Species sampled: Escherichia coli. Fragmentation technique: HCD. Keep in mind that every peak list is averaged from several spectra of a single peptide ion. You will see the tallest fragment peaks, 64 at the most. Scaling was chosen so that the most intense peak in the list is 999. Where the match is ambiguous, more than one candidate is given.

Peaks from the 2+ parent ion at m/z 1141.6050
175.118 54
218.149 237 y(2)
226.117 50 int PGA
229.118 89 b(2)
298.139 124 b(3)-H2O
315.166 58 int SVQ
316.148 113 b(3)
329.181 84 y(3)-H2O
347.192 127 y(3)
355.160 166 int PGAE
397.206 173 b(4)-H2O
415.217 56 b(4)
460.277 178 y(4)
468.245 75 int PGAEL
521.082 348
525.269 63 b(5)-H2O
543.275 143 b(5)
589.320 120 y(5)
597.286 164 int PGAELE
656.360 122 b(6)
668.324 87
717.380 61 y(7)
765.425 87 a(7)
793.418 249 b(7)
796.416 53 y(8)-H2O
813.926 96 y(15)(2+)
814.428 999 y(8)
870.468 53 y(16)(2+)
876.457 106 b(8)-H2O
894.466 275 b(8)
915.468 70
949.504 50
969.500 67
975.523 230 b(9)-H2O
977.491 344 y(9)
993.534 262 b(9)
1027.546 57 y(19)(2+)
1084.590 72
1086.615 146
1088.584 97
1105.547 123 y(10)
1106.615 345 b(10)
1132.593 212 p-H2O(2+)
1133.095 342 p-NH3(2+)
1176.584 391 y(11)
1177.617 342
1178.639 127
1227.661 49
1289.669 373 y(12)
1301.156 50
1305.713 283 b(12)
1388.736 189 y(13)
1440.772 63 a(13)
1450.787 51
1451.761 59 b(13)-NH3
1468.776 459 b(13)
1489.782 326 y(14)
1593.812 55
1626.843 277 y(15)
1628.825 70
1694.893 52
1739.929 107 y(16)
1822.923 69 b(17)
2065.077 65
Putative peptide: DISVQLHTVIAQYPGAELEAK (confidence 99%)
Mods: none | Calculated monoisotopic mass: 2281.1954 Da | Backbone bonds with an ion: 17 of 20 | From protein: Trehalose-6-phosphate phosphatase (otsB, P31678)